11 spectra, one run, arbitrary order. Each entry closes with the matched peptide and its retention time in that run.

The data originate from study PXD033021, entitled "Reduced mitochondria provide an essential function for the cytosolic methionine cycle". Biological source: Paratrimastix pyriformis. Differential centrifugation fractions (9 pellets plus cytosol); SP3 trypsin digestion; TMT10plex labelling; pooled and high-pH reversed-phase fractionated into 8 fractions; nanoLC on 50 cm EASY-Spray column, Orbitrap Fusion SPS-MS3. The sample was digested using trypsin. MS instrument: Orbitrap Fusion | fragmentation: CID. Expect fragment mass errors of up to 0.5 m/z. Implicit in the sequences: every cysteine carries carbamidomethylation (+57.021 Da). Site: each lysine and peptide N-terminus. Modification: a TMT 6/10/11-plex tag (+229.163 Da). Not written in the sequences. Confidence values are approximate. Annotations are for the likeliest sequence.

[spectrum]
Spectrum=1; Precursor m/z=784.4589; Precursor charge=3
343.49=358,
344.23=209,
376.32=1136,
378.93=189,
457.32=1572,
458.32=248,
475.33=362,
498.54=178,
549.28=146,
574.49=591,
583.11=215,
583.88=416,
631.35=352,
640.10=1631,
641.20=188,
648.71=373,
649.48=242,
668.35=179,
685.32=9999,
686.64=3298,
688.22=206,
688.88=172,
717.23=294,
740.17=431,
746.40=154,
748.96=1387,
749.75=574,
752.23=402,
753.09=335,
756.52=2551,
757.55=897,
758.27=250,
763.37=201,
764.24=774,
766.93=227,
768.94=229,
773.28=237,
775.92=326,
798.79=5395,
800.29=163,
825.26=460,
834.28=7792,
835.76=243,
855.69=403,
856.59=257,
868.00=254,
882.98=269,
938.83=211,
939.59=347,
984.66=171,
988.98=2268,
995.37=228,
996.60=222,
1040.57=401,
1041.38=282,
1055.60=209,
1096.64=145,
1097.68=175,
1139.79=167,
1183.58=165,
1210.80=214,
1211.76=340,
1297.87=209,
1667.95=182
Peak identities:
343.49: y4++
344.23: b1
376.32: y1
457.32: b2
475.33: y2
640.10: b10-H2O++
685.32: y4
748.96: b12++
756.52: y5
757.55: y5 isotope
763.37: b5-NH3
798.79: b13++
834.28: b14++
855.69: y6
856.59: y6 isotope
984.66: y7
988.98: b17++
1055.60: y8
1096.64: b8
1183.58: b9
Putative peptide: NLPPESQTSLAEVAPLVK (prob. 0.99)
Eluted at 124.2 min

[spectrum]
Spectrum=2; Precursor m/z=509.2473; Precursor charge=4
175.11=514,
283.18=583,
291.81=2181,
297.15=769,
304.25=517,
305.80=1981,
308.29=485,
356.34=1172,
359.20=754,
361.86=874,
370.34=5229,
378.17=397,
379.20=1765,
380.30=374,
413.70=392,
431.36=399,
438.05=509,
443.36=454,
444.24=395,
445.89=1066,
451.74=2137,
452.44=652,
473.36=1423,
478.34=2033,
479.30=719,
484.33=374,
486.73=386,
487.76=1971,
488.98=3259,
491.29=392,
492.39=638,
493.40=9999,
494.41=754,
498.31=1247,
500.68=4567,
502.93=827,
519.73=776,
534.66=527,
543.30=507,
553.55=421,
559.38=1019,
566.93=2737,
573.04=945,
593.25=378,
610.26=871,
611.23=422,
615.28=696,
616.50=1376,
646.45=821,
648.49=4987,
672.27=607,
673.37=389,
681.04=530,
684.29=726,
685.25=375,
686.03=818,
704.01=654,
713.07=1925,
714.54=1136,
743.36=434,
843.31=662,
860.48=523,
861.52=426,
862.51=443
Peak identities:
175.11: y1
304.25: y2-H2O
305.80: b3++
359.20: b1
370.34: b4++
379.20: y3
380.30: y3 isotope
445.89: y8++
451.74: b5++
473.36: b2
478.34: y4
479.30: y4 isotope
559.38: y14+++
566.93: y10++
573.04: b7++
610.26: b3
611.23: b3 isotope
615.28: y5
646.45: b8++
648.49: y11++
672.27: y6
713.07: y12++
743.36: y7
Putative peptide: ENHEYLEM[+15.9949]AGHVGFR (prob. 0.99)
Eluted at 62.2 min

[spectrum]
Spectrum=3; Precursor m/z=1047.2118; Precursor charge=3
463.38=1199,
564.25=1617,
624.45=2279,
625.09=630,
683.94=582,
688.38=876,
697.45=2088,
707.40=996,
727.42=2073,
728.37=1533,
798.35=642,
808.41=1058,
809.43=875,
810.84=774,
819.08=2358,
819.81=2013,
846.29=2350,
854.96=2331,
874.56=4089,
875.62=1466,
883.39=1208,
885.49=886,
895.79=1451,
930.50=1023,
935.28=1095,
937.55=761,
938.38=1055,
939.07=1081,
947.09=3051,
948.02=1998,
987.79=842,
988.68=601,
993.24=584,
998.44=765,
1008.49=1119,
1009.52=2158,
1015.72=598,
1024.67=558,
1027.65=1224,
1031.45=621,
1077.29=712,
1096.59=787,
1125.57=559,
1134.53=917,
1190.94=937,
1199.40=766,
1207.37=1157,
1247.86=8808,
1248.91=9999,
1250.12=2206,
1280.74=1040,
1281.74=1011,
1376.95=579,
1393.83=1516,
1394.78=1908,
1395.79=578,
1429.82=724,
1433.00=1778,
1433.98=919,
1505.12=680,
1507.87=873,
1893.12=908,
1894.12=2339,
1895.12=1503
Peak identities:
463.38: y2
564.25: y3
624.45: y8++
688.38: y9++ or b12-H2O++
697.45: b12++
707.40: b5
727.42: y4
808.41: b6
819.08: b14++
874.56: y5
875.62: y5 isotope
883.39: b16++
895.79: b7
930.50: y14++
947.09: b17++
987.79: y6
988.68: y6 isotope
1008.49: b8
1077.29: b19++
1134.53: b10-H2O
1207.37: b21++
1247.86: y8
1280.74: b11
1281.74: b11 isotope
1393.83: b12
1433.00: y10
1433.98: y10 isotope
1507.87: b13
1893.12: b17
Putative peptide: AAGFMTSLSGQLNEAGQPYLFYTSK (prob. 0.99)
Eluted at 151.9 min

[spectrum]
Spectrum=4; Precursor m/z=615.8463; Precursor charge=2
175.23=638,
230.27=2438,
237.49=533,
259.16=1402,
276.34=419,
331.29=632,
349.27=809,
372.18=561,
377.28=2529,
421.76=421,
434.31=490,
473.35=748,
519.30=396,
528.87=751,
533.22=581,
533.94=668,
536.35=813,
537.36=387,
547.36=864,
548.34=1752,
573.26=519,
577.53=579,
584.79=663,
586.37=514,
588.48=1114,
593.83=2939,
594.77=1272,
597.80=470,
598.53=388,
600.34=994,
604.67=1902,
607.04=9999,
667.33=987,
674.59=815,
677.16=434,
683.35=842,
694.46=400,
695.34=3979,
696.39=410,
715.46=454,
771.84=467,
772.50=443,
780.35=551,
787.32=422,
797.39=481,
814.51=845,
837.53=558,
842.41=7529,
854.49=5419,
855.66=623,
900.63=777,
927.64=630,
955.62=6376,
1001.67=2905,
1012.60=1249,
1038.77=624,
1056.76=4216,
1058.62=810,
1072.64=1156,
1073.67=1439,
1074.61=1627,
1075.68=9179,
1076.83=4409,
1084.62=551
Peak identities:
175.23: y1
259.16: y2-NH3
276.34: y2
349.27: a1
372.18: y3-NH3
377.28: b1
434.31: b2
519.30: y4-NH3
536.35: y4
537.36: y4 isotope
548.34: b3
607.04: parent-H2O++
667.33: a4
683.35: y5
695.34: b4
696.39: b4 isotope
780.35: y6-NH3
797.39: y6
814.51: a5
837.53: y7-NH3
842.41: b5
854.49: y7
855.66: y7 isotope
927.64: a6
955.62: b6
1056.76: b7
Putative peptide: FGNFFITR (prob. 0.99)
Eluted at 118.1 min

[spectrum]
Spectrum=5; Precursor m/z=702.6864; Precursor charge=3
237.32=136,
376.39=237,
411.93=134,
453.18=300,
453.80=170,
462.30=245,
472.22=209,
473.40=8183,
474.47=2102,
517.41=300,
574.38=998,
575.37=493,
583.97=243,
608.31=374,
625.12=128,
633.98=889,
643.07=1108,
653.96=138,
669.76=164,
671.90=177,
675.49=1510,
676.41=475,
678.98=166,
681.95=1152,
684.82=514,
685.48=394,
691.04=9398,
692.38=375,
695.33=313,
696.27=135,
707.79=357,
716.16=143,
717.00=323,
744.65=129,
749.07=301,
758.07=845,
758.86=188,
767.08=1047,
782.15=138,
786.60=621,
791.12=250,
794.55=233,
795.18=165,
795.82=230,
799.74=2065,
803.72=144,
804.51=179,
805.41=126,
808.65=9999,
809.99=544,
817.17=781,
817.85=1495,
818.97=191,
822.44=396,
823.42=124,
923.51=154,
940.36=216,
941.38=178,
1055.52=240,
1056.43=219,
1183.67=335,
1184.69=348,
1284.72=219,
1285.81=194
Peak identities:
376.39: y1
473.40: y2
474.47: y2 isotope
574.38: y3
575.37: y3 isotope
608.31: b4
633.98: b11-H2O++
643.07: b11++
675.49: y4
676.41: y4 isotope
695.33: b5
696.27: b5 isotope
758.07: b13-H2O++
767.08: b13++
808.65: b14-H2O++
817.85: b14++
940.36: b8
1055.52: b9
1183.67: b10
1284.72: b11
1285.81: b11 isotope
Putative peptide: GASYSSGTDQTM[+15.9949]TTPK (prob. 0.99)
Eluted at 56.5 min

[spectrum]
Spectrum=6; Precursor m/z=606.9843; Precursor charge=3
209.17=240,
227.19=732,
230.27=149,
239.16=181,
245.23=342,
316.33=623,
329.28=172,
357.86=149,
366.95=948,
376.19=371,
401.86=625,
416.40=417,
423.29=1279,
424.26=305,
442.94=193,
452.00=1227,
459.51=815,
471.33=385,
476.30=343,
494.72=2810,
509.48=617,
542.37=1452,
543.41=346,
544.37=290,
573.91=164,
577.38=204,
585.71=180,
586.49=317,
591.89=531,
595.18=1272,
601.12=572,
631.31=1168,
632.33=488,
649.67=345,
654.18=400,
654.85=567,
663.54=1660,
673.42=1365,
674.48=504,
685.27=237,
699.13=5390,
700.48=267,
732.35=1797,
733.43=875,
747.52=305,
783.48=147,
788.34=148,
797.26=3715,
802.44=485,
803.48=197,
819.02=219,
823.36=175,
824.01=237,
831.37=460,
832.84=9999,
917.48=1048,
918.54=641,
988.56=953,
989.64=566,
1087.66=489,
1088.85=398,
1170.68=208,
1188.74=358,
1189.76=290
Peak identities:
209.17: y2-H2O
227.19: y2
316.33: y6++
329.28: b1
366.95: y7++
416.40: y8++
423.29: y4
424.26: y4 isotope
452.00: y9++
459.51: b7++
471.33: b3
476.30: y5-H2O
494.72: b8++
509.48: y10++
542.37: b4
543.41: b4 isotope
595.18: b10++
631.31: y6
632.33: y6 isotope
663.54: b11++
673.42: b5
674.48: b5 isotope
699.13: b12++
732.35: y7
733.43: y7 isotope
747.52: b13++
797.26: b14++
802.44: b6
803.48: b6 isotope
831.37: y8
832.84: b15++
917.48: b7
918.54: b7 isotope
988.56: b8
989.64: b8 isotope
1087.66: b9
1088.85: b9 isotope
1170.68: b10-H2O
1188.74: b10
1189.76: b10 isotope
Putative peptide: VAAAMEDAVTHAPVAH (prob. 0.99)
Eluted at 94.6 min

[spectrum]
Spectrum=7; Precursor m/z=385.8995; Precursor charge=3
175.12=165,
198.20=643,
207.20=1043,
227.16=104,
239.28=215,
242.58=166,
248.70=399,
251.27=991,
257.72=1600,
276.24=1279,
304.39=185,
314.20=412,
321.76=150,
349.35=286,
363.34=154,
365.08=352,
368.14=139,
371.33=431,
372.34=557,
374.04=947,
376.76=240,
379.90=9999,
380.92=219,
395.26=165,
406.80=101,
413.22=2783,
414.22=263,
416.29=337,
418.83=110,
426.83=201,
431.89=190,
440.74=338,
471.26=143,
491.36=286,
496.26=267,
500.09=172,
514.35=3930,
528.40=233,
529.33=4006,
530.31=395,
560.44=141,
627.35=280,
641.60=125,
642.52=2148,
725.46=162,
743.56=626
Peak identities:
207.20: y3++
248.70: y4-H2O++
257.72: y4++
276.24: y2
314.20: y5++
372.34: b4++
379.90: parent-H2O+++
413.22: y3
414.22: y3 isotope
416.29: b1
440.74: b5++
491.36: b6++
514.35: y4
529.33: b2
530.31: b2 isotope
627.35: y5
642.52: b3
743.56: b4
Putative peptide: WLLTHTR (prob. 0.99)
Eluted at 69.1 min

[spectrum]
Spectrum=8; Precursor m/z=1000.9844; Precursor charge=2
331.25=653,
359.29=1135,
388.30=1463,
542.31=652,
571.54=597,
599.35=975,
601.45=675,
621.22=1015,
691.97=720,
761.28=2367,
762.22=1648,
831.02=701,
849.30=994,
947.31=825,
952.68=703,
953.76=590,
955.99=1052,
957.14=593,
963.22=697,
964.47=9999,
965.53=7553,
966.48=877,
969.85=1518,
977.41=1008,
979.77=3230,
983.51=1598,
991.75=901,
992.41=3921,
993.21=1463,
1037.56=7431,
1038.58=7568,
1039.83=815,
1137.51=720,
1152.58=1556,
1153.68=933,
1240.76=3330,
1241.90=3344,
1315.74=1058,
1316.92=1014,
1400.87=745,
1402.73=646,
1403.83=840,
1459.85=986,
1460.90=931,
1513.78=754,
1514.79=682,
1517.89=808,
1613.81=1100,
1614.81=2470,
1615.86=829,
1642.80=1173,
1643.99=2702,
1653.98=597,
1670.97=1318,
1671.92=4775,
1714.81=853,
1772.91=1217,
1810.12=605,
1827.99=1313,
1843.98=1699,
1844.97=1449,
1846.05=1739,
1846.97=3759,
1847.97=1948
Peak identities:
331.25: b1
359.29: y3
388.30: b2
542.31: b4
571.54: a5
599.35: b5
601.45: y5
964.47: b8
965.53: b8 isotope
992.41: parent-H2O++
1037.56: y8
1152.58: y9
1153.68: y9 isotope
1240.76: b10
1315.74: y10
1316.92: y10 isotope
1402.73: y11
1459.85: y12
1460.90: y12 isotope
1513.78: b12
1514.79: b12 isotope
1613.81: y14
1614.81: a13
1642.80: b13
1670.97: y15
Putative peptide: TGPGGSYDFECLEALR (prob. 0.99)
Eluted at 116.0 min

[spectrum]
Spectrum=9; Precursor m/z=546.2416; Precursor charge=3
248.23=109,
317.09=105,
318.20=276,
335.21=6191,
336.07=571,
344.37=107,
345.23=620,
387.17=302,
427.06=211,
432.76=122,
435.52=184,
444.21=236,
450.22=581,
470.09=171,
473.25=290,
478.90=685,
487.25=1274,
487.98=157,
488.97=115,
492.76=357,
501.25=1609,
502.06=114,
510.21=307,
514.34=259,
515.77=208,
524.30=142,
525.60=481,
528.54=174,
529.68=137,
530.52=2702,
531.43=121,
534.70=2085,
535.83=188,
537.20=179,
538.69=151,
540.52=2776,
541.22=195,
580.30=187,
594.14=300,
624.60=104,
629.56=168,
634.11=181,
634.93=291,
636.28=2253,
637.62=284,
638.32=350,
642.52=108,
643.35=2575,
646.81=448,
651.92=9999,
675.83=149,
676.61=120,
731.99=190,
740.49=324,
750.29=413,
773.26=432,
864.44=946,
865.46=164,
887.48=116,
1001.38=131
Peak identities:
318.20: y2-NH3
335.21: y2
345.23: b1
387.17: y5++
444.21: y6++
450.22: y3
473.25: b2
501.25: y7++ or b6++
540.52: parent-H2O+++
636.28: y4
646.81: y9++
651.92: b8++
750.29: b4
773.26: y5
864.44: b5
865.46: b5 isotope
Putative peptide: DQYNNHWDCR (prob. 0.99)
Eluted at 45.0 min

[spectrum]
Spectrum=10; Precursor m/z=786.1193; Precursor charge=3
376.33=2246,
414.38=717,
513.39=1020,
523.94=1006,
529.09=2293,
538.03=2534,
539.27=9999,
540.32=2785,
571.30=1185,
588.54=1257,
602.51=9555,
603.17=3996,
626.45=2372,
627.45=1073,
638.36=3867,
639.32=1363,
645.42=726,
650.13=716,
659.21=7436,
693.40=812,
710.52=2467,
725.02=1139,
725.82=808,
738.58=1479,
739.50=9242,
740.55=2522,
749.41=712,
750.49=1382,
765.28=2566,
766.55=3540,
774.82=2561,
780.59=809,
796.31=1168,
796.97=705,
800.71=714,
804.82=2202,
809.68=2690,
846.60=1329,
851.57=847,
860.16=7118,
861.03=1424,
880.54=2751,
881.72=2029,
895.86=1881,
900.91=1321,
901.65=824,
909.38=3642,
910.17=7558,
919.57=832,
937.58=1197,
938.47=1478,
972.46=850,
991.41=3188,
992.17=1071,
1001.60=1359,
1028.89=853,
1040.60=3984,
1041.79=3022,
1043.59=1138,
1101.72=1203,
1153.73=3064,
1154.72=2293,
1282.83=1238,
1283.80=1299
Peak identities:
376.33: y1
414.38: b2
513.39: b3
529.09: b8-H2O++
538.03: b8++
539.27: y2
540.32: y2 isotope
602.51: b9++
626.45: b4
627.45: b4 isotope
638.36: y3
639.32: y3 isotope
650.13: b10-H2O++
659.21: b10++
710.52: y9++
739.50: b5
740.55: b5 isotope
749.41: y4-NH3
766.55: y4
796.31: b12++
800.71: y11-H2O++
809.68: y11++
860.16: b13++
880.54: y5
909.38: b14++
919.57: b7-H2O
937.58: b7
972.46: y14++
991.41: b15++
1028.89: y15++
1040.60: y6
1041.79: y6 isotope
1153.73: y7
1154.72: y7 isotope
1282.83: y8
Putative peptide: AIVLLPTHELCNQVYK (prob. 0.99)
Eluted at 111.9 min

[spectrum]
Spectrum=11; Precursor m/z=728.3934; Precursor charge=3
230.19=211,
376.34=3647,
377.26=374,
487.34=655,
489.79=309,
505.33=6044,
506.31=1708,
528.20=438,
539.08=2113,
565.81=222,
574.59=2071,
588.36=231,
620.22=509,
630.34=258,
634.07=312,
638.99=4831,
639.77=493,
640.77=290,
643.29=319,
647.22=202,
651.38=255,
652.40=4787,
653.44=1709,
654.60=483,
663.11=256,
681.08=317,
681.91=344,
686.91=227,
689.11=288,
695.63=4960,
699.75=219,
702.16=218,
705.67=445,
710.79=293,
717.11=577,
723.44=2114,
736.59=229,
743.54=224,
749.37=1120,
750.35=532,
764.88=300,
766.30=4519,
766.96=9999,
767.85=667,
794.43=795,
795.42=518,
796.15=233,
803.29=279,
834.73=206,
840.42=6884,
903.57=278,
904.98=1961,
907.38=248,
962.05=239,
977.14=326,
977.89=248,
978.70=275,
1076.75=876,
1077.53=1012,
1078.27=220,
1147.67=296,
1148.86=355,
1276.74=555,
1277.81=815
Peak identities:
376.34: y1
487.34: y2-H2O
505.33: y2
506.31: y2 isotope
539.08: b7++
574.59: b8++
638.99: b9++
652.40: y3
653.44: y3 isotope
695.63: b10++
723.44: y4
749.37: b4
750.35: b4 isotope
766.30: b12++
794.43: y5
795.42: y5 isotope
840.42: b13++
1076.75: b7
1147.67: b8
1276.74: b9
Putative peptide: FGWEPMVAEIAAFEK (prob. 0.99)
Eluted at 168.4 min